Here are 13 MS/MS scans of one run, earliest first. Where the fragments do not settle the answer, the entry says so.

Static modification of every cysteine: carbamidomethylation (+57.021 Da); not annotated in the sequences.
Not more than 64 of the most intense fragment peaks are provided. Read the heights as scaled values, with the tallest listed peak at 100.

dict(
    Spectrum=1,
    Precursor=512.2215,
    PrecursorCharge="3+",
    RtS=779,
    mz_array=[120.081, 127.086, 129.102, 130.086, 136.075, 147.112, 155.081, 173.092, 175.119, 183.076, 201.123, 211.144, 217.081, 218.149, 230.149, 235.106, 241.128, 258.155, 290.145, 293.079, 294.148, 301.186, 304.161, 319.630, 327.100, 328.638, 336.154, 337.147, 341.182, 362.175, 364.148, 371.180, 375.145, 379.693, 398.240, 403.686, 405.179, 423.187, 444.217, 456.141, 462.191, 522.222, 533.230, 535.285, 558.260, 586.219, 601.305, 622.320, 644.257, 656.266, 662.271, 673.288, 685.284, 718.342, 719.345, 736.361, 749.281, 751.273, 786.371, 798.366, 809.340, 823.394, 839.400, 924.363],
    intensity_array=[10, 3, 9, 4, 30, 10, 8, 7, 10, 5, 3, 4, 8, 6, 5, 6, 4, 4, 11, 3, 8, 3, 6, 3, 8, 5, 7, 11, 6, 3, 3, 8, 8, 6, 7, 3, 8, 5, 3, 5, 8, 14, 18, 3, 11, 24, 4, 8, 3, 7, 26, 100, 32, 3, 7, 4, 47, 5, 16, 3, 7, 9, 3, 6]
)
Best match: TREGNDLYM(+31.99)EM(+15.99)K
Reliability: strong
Next best: -
Fragment ions:
| m/z | ion |
|---|---|
| 147.11 | y1 |
| 294.15 | y2 |
| 423.19 | y3 |
| 586.22 | y4 |
| 749.28 | y5 |
| 375.15 | y5^2 |
| 258.16 | b2 |
| 444.22 | b4 |
| 558.26 | b5 |
| 673.29 | b6 |
| 337.15 | b6^2 |
| 786.37 | b7 |
| 129.10 | y1-H2O |
| 130.09 | y1-NH3 |
| 230.15 | y2-CH4SO |
| 405.18 | y3-H2O |
| 522.22 | y4-CH4SO |
| 685.28 | y5-CH4SO |
| 798.37 | y6-CH4SO |
| 241.13 | b2-NH3 |
| 656.27 | b6-NH3 |
| 328.64 | b6-NH3^2 |
| 293.08 | int(M(+31.99)E) |
| 327.10 | int(YM(+31.99)) |
| 456.14 | int(YM(+31.99)E) |
| 136.08 | immonium Y |

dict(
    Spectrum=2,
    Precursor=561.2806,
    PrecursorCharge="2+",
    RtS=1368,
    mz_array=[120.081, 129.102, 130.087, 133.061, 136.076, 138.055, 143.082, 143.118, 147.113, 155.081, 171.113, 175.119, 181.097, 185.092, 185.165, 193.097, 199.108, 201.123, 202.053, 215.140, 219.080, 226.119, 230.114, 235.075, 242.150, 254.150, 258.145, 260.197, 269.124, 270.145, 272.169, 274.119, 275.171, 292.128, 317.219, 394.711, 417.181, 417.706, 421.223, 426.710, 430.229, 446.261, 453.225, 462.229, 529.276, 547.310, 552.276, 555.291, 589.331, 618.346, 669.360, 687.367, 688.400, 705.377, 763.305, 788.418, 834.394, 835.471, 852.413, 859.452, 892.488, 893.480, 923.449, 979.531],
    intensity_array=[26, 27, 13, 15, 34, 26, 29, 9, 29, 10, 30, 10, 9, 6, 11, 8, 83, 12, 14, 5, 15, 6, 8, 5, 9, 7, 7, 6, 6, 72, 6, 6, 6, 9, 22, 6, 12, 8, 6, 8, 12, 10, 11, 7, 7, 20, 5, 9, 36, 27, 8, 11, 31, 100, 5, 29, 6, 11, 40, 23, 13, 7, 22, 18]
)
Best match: (+27.99)-AVAM(+15.99)SATEGLK
Reliability: strong
Next best: -
Fragment ions:
| m/z | ion |
|---|---|
| 147.11 | y1 |
| 260.20 | y2 |
| 317.22 | y3 |
| 446.26 | y4 |
| 547.31 | y5 |
| 618.35 | y6 |
| 705.38 | y7 |
| 852.41 | y8 |
| 426.71 | y8^2 |
| 923.45 | y9 |
| 462.23 | y9^2 |
| 199.11 | b2 |
| 270.15 | b3 |
| 417.18 | b4 |
| 129.10 | y1-H2O |
| 130.09 | y1-NH3 |
| 687.37 | y7-H2O |
| 788.42 | y8-CH4SO |
| 394.71 | y8-CH4SO^2 |
| 417.71 | y8-H2O^2 |
| 859.45 | y9-CH4SO |
| 430.23 | y9-CH4SO^2 |
| 453.23 | y9-H2O^2 |
| 181.10 | b2-H2O |
| 171.11 | a2 |
| 242.15 | a3 |
| 529.28 | precursor-CH4SO^2 |
| 552.28 | precursor-H2O^2 |
| 219.08 | int(AM(+15.99)) |
| 235.08 | int(M(+15.99)S) |

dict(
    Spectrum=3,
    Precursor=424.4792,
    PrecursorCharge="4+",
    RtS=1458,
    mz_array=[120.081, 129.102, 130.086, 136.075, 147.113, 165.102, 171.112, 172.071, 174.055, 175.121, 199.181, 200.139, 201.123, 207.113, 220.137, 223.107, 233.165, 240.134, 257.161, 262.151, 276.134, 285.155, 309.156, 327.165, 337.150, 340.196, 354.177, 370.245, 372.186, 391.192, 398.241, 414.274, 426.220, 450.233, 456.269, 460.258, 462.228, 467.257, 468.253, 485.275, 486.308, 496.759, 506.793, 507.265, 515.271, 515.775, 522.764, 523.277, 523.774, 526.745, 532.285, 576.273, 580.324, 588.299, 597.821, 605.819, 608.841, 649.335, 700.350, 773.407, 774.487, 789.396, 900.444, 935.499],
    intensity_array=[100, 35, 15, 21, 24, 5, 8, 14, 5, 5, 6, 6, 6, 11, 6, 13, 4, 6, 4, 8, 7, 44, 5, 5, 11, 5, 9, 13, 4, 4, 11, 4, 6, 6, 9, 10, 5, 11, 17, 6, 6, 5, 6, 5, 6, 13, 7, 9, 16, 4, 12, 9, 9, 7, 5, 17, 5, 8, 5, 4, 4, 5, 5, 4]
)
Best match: IGNLSFQNYRP(+15.99)NKK
Reliability: weak
Next best: -
Fragment ions:
| m/z | ion |
|---|---|
| 147.11 | y1 |
| 220.14 | y5^3 |
| 935.50 | y7 |
| 468.25 | y7^2 |
| 532.29 | y8^2 |
| 605.82 | y9^2 |
| 649.34 | y10^2 |
| 171.11 | b2 |
| 285.16 | b3 |
| 398.24 | b4 |
| 485.28 | b5 |
| 129.10 | y1-H2O |
| 130.09 | y1-NH3 |
| 523.77 | y8-NH3^2 |
| 467.26 | b5-H2O |
| 588.30 | b10-H2O^2 |
| 257.16 | a3 |
| 370.25 | a4 |
| 172.07 | int(GN) |
| 201.12 | int(LS) |
| 276.13 | int(FQ) |
| 372.19 | int(GNLS) |
| 120.08 | immonium F |
| 136.08 | immonium Y |

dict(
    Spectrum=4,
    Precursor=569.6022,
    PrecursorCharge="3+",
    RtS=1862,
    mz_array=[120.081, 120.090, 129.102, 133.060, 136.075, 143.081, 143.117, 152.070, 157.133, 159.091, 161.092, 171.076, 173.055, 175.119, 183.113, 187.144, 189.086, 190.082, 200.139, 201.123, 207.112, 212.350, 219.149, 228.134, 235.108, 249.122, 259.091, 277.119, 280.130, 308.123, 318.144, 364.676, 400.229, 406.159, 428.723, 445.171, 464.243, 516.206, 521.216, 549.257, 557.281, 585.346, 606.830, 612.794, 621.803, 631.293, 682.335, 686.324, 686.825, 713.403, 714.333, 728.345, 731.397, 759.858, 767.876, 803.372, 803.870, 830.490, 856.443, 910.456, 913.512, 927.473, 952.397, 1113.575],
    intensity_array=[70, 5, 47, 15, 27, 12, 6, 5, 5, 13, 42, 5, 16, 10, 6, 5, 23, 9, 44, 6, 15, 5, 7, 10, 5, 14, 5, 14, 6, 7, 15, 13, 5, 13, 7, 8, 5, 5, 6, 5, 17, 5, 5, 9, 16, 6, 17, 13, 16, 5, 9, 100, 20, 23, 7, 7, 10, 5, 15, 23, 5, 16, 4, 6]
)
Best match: TSFEEWAKPGHFS(+27.99)R
Reliability: strong
Next best: -
Fragment ions:
| m/z | ion |
|---|---|
| 175.12 | y1 |
| 631.29 | y5 |
| 728.35 | y6 |
| 364.68 | y6^2 |
| 856.44 | y7 |
| 428.72 | y7^2 |
| 927.47 | y8 |
| 464.24 | y8^2 |
| 557.28 | y9^2 |
| 621.80 | y10^2 |
| 686.32 | y11^2 |
| 759.86 | y12^2 |
| 803.37 | y13^2 |
| 189.09 | b2 |
| 910.46 | y8-NH3 |
| 612.79 | y10-H2O^2 |
| 171.08 | b2-H2O |
| 318.14 | b3-H2O |
| 161.09 | a2 |
| 200.14 | int(AK) |
| 207.11 | int(SF-CO) |
| 235.11 | int(SF) |
| 249.12 | int(FE-CO) |
| 259.09 | int(EE) |
| 277.12 | int(FE) |
| 406.16 | int(FEE) |
| 445.17 | int(EEW) |
| 516.21 | int(EEWA) |
| 120.08 | immonium F |
| 159.09 | immonium W |
| 686.83 | y11^2 iso1 |
| 803.87 | y13^2 iso1 |

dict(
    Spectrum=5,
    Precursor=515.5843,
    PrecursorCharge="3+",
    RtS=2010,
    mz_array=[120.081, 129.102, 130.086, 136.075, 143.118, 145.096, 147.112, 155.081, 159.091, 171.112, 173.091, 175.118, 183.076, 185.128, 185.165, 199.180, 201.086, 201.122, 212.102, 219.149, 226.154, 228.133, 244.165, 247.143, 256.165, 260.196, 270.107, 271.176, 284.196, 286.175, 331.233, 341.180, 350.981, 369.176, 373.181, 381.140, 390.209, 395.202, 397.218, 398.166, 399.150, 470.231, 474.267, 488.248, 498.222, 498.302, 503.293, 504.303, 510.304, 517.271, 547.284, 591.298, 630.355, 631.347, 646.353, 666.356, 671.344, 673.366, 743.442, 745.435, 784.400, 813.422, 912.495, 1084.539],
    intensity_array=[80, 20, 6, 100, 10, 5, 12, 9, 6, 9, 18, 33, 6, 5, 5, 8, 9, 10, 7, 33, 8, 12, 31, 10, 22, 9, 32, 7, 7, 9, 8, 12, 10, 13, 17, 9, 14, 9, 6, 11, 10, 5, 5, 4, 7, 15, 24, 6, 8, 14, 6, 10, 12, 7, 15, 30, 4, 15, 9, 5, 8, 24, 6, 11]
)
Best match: EAYPGDVFYLQSR
Reliability: moderate
Next best: -
Fragment ions:
| m/z | ion |
|---|---|
| 175.12 | y1 |
| 390.21 | y3 |
| 503.29 | y4 |
| 666.36 | y5 |
| 813.42 | y6 |
| 912.50 | y7 |
| 1084.54 | y9 |
| 591.30 | y10^2 |
| 201.09 | b2 |
| 373.18 | y3-NH3 |
| 183.08 | b2-H2O |
| 173.09 | a2 |
| 155.08 | int(PG) |
| 219.15 | int(VF-CO) |
| 247.14 | int(VF) |
| 270.11 | int(PGD) |
| 369.18 | int(PGDV) |
| 120.08 | immonium F |
| 136.08 | immonium Y |

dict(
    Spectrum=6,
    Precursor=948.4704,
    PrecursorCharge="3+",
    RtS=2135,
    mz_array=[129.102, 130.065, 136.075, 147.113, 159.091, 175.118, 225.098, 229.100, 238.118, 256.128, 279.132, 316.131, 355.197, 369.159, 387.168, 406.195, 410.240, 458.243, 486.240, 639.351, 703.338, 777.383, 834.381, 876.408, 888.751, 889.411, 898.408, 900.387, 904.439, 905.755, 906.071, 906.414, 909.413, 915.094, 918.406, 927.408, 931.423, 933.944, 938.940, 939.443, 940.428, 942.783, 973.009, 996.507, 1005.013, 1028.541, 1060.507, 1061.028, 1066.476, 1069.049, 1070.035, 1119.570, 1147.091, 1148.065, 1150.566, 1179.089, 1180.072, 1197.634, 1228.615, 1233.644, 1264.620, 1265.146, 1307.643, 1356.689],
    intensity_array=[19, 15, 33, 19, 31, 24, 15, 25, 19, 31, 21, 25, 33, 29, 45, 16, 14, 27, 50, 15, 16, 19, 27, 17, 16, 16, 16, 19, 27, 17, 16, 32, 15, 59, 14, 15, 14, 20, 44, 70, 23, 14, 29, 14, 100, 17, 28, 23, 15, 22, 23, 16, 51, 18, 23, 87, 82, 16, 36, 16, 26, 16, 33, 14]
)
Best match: MPSAVGYQPTLSTEM(+15.99)GTLQERITSTK isolated at M+1
Reliability: strong
Next best: -
Fragment ions:
| m/z | ion |
|---|---|
| 147.11 | y1 |
| 1005.01 | y18^2 |
| 1069.05 | y19^2 |
| 1150.57 | y20^2 |
| 1179.09 | y21^2 |
| 1228.62 | y22^2 |
| 1307.64 | y24^2 |
| 229.10 | b2 |
| 316.13 | b3 |
| 387.17 | b4 |
| 486.24 | b5 |
| 834.38 | b8 |
| 931.42 | b9 |
| 129.10 | y1-H2O |
| 159.09 | y3-H2O^2 |
| 973.01 | y18-CH4SO^2 |
| 996.51 | y18-NH3^2 |
| 1147.09 | y21-CH4SO^2 |
| 369.16 | b4-H2O |
| 458.24 | a5 |
| 238.12 | int(PSA-H2O) |
| 256.13 | int(PSA) |
| 355.20 | int(PSAV) |
| 136.08 | immonium Y |

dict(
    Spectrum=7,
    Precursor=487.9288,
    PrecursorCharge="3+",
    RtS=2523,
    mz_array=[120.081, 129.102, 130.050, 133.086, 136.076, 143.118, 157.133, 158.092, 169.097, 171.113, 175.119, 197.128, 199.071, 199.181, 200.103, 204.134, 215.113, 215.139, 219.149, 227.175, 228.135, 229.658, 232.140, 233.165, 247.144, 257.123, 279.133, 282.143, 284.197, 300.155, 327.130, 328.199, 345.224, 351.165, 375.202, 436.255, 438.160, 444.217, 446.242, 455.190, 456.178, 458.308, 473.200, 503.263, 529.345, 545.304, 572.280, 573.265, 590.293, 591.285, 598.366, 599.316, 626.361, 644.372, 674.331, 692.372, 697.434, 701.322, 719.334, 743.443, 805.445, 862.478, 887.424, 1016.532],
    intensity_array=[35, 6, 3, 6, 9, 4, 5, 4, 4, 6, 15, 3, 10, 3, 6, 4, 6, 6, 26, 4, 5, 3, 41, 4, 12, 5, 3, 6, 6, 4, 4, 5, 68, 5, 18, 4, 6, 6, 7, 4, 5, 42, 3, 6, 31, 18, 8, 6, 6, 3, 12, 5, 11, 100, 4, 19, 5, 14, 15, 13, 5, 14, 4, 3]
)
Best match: FVQAGSEVS(+27.99)ALLGR
Reliability: strong
Next best: -
Fragment ions:
| m/z | ion |
|---|---|
| 175.12 | y1 |
| 232.14 | y2 |
| 345.22 | y3 |
| 458.31 | y4 |
| 229.66 | y4^2 |
| 529.35 | y5 |
| 644.37 | y6 |
| 743.44 | y7 |
| 1016.53 | y10 |
| 247.14 | b2 |
| 375.20 | b3 |
| 446.24 | b4 |
| 503.26 | b5 |
| 590.29 | b6 |
| 719.33 | b7 |
| 158.09 | y1-NH3 |
| 215.11 | y2-NH3 |
| 328.20 | y3-NH3 |
| 626.36 | y6-H2O |
| 599.32 | y12-H2O^2 |
| 572.28 | b6-H2O |
| 573.27 | b6-NH3 |
| 701.32 | b7-H2O |
| 219.15 | a2 |
| 143.12 | int(LG-CO) |
| 171.11 | int(LG) |
| 199.18 | int(LL-CO) |
| 200.10 | int(QA) |
| 227.18 | int(LL) |
| 228.14 | int(VQ) |
| 257.12 | int(QAG) |
| 282.14 | int(S(+27.99)AL-H2O) |
| 284.20 | int(LLG) |
| 300.16 | int(S(+27.99)AL) |
| 120.08 | immonium F |

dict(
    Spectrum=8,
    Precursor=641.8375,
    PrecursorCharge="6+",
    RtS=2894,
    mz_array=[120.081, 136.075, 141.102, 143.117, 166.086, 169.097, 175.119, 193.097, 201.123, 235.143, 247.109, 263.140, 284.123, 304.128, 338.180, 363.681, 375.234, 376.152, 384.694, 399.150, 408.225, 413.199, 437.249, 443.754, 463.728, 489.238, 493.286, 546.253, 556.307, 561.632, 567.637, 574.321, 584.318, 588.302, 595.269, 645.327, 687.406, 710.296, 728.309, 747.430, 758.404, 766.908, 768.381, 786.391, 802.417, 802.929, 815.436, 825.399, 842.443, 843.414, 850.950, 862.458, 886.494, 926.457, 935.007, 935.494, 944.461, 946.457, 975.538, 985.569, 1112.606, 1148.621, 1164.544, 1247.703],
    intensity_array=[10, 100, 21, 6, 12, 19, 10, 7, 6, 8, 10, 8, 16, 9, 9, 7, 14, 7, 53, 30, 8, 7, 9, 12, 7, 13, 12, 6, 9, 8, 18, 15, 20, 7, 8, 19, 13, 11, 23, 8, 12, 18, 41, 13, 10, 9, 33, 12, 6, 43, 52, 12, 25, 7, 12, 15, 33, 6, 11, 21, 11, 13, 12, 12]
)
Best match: KGSITSIQAVYVPADDLTDPAPATTFAHLDATTVLSR isolated at M+3
Reliability: strong
Next best: -
Fragment ions:
| m/z | ion |
|---|---|
| 175.12 | y1 |
| 375.23 | y3 |
| 747.43 | y7 |
| 862.46 | y8 |
| 975.54 | y9 |
| 1112.61 | y10 |
| 766.91 | y14^2 |
| 802.42 | y15^2 |
| 850.95 | y16^2 |
| 567.64 | y16^3 |
| 935.01 | y18^2 |
| 574.32 | b6 |
| 687.41 | b7 |
| 886.49 | b9 |
| 443.75 | b9^2 |
| 985.57 | b10 |
| 493.29 | b10^2 |
| 1148.62 | b11 |
| 1247.70 | b12 |
| 758.40 | y14-NH3^2 |
| 842.44 | y16-NH3^2 |
| 169.10 | b2-NH3 |
| 235.14 | b5-H2O^2 |
| 556.31 | b6-H2O |
| 201.12 | int(SI) |
| 263.14 | int(VY) |
| 284.12 | int(PAD) |
| 399.15 | int(PADD) |
| 120.08 | immonium F |
| 136.08 | immonium Y |

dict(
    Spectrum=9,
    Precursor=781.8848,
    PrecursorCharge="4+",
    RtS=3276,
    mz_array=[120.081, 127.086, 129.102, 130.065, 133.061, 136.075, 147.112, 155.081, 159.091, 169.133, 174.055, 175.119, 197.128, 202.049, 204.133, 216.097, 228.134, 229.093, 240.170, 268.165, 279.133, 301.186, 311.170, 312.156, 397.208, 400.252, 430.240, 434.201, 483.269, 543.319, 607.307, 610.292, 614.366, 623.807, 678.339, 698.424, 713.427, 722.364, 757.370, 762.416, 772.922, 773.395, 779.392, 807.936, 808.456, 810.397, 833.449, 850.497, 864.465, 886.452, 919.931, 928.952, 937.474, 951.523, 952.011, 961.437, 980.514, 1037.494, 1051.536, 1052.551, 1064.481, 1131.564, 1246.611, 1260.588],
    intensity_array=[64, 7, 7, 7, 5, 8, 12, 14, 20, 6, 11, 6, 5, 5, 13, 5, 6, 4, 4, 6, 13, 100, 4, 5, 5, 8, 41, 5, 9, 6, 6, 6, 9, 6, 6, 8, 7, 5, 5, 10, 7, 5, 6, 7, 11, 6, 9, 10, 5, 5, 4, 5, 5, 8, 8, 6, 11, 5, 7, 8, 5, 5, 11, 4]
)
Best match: GPIEN(-17.03)LFDHIADPVANNAWAYATNFVPGK
Reliability: very weak
Next best: GPIENLFDHIADPVAN(-17.03)NAWAYATNFVPGK (very weak); GPIENLFDHIADPVANN(-17.03)AWAYATNFVPGK (very weak)
Too few site-determining ions to place the modification firmly.
Fragment ions for the leading candidate:
| m/z | ion |
|---|---|
| 147.11 | y1 |
| 204.13 | y2 |
| 301.19 | y3 |
| 400.25 | y4 |
| 762.42 | y7 |
| 833.45 | y8 |
| 155.08 | b2 |
| 268.17 | b3 |
| 397.21 | b4 |
| 607.31 | b6 |
| 129.10 | y1-H2O |
| 127.09 | a2 |
| 240.17 | a3 |
| 169.13 | int(PV-CO) |
| 197.13 | int(PV) |
| 216.10 | int(TN) |
| 229.09 | int(NN) |
| 312.16 | int(DPV) |
| 434.20 | int(ATNF) |
| 120.08 | immonium F |
| 136.08 | immonium Y |
| 159.09 | immonium W |

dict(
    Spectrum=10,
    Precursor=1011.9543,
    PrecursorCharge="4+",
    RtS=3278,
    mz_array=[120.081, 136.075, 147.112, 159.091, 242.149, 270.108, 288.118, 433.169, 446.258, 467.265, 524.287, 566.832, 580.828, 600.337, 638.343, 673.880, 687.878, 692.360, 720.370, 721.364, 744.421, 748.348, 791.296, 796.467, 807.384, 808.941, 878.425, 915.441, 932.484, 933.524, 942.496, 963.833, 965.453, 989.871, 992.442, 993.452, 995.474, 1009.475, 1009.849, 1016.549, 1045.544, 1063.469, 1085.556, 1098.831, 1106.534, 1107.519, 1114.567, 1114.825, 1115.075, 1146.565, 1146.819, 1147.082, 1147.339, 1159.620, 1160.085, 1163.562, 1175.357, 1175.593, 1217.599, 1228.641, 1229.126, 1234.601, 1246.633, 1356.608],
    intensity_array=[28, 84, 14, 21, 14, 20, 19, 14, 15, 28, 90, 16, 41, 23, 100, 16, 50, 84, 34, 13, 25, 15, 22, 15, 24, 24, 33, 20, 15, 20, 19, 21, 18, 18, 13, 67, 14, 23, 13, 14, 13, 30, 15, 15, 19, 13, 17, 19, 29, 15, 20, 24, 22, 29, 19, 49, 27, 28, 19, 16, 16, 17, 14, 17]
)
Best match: YLGPFSENTPSYLTGEYPGDYGWDTAGLS(+27.99)ADPETFAK
Reliability: weak
Next best: -
Fragment ions:
| m/z | ion |
|---|---|
| 147.11 | y1 |
| 692.36 | y6 |
| 807.38 | y7 |
| 878.43 | y8 |
| 993.45 | y9 |
| 1163.56 | y11 |
| 1234.60 | y12 |
| 1063.47 | y20^2 |
| 1009.48 | b9 |
| 1356.61 | b12 |
| 992.44 | b9-NH3 |
| 242.15 | int(AGL) |
| 270.11 | int(PGD) |
| 288.12 | int(TGE) |
| 433.17 | int(YPGD) |
| 120.08 | immonium F |
| 136.08 | immonium Y |
| 159.09 | immonium W |

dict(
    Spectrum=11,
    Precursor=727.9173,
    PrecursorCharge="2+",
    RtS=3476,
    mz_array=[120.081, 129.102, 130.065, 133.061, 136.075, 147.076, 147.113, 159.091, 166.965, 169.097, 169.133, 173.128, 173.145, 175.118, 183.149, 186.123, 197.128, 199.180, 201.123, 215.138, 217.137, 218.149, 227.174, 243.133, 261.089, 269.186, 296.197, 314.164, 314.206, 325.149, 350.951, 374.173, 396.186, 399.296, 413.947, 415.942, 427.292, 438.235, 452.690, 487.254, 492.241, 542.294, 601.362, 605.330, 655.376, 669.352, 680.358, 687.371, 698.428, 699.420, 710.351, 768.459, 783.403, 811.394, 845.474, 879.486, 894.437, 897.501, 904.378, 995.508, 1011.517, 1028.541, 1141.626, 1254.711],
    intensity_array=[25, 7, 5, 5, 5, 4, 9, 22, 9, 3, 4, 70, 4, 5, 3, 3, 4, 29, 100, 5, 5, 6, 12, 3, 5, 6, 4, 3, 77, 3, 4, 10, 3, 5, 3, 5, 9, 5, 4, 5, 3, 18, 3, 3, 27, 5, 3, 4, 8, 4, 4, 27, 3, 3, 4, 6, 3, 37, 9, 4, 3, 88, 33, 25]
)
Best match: TVLIMELIN(-17.03)NIAK
Reliability: very weak
Next best: TVLIMELINN(-17.03)IAK (very weak)
Too few site-determining ions to place the modification firmly.
Fragment ions for the leading candidate:
| m/z | ion |
|---|---|
| 147.11 | y1 |
| 218.15 | y2 |
| 542.29 | y5 |
| 655.38 | y6 |
| 768.46 | y7 |
| 897.50 | y8 |
| 1028.54 | y9 |
| 1141.63 | y10 |
| 1254.71 | y11 |
| 201.12 | b2 |
| 314.21 | b3 |
| 427.29 | b4 |
| 687.37 | b6 |
| 129.10 | y1-H2O |
| 879.49 | y8-H2O |
| 1011.52 | y9-NH3 |
| 296.20 | b3-H2O |
| 173.13 | a2 |
| 399.30 | a4 |
| 199.18 | int(LI-CO) |
| 215.14 | int(EL-CO) |
| 227.17 | int(LI) |
| 243.13 | int(EL) |
| 261.09 | int(ME) |
| 325.15 | int(IN(-17.03)N) |
| 374.17 | int(IME) |
| 396.19 | int(N(-17.03)NIA) |
| 438.24 | int(LIN(-17.03)N) |
| 487.25 | int(LIME) |

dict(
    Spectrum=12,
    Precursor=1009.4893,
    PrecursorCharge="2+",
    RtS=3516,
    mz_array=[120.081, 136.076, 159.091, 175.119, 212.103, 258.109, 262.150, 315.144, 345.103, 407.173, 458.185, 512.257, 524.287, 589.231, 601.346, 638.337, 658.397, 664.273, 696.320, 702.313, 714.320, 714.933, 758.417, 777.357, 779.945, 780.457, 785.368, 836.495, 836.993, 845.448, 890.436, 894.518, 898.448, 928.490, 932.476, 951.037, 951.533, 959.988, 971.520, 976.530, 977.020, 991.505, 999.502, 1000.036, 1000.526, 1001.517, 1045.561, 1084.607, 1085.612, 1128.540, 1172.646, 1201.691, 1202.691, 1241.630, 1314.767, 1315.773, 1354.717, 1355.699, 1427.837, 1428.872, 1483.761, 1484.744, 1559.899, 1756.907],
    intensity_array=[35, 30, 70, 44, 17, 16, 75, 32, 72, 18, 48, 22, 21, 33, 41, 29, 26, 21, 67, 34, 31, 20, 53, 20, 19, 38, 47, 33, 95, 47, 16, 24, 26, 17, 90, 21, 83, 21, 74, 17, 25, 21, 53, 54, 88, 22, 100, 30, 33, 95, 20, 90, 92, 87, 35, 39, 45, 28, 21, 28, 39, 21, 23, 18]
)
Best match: GYWQELIETLAW(+15.99)AHER
Reliability: strong
Next best: -
Fragment ions:
| m/z | ion |
|---|---|
| 175.12 | y1 |
| 512.26 | y4 |
| 714.32 | y5 |
| 785.37 | y6 |
| 898.45 | y7 |
| 999.50 | y8 |
| 1128.54 | y9 |
| 1241.63 | y10 |
| 1354.72 | y11 |
| 1483.76 | y12 |
| 407.17 | b3 |
| 664.27 | b5 |
| 777.36 | b6 |
| 890.44 | b7 |
| 696.32 | y5-H2O |
| 136.08 | immonium Y |
| 159.09 | immonium W |

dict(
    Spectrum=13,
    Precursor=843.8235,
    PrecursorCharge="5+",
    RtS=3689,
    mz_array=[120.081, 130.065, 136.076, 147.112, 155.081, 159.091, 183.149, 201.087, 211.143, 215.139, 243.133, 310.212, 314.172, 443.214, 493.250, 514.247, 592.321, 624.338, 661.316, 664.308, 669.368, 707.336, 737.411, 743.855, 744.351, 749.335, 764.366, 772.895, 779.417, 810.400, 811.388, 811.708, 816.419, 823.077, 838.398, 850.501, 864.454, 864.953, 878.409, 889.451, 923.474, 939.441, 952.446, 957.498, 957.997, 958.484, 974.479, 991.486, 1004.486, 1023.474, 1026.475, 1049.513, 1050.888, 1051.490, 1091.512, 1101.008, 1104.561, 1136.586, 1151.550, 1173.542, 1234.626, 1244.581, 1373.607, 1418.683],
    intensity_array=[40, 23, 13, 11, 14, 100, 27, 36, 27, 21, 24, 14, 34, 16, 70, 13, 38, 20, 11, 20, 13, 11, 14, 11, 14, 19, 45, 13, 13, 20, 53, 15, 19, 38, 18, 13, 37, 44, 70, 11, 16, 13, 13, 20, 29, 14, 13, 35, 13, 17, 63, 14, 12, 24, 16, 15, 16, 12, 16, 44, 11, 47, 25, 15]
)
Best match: FSNYEAWLSDPTHIGPSAQVVWPIVGQEILNGDVGGGFR isolated at M+2
Reliability: strong
Next best: -
Fragment ions:
| m/z | ion |
|---|---|
| 493.25 | y5 |
| 592.32 | y6 |
| 707.34 | y7 |
| 764.37 | y8 |
| 878.41 | y9 |
| 991.49 | y10 |
| 1104.56 | y11 |
| 1418.68 | y14 |
| 864.45 | y17^2 |
| 957.50 | y18^2 |
| 1234.63 | y35^3 |
| 1051.49 | b19^2 |
| 1101.01 | b20^2 |
| 974.48 | y10-NH3 |
| 310.21 | int(PIV) |
| 120.08 | immonium F |
| 136.08 | immonium Y |
| 159.09 | immonium W |
| 864.95 | y17^2 iso1 |
| 958.00 | y18^2 iso1 |

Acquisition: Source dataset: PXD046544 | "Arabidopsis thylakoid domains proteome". The biological source of the sample is Arabidopsis thaliana. Sample details: strain: Col-0; genotype: wild type; material: thylakoid stroma lamellae fraction. The proteins underwent trypsin digestion. For these measurements the instrument was Q Exactive and fragmentation was done by HCD.